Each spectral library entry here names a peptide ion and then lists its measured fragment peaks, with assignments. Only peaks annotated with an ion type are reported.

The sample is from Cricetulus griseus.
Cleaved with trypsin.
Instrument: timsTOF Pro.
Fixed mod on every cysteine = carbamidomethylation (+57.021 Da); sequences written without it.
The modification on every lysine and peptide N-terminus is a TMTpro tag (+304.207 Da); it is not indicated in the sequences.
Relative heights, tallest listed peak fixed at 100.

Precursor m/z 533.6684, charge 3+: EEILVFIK
102.0560	3	imm E
120.0820	100	imm F
434.2570	11	b1+
451.3200	30	y1+
535.3100	5	a2+
563.2990	56	b2+
564.4040	9	y2+
648.3820	14	a3+
676.3810	26	b3+
711.4770	8	y3+
789.4660	15	b4+
888.5350	11	b5+
Confidence: near certain, 99%

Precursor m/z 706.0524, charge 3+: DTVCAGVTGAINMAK
305.2170	36	cleaved tag
451.3210	39	y1+
521.2950	69	b2+
620.3580	96	b3+
767.4370	60	y4+
780.3930	78	b4+
851.4250	58	b5+
908.4460	100	b6+
1007.5120	24	b7+
Confidence: near certain, 99%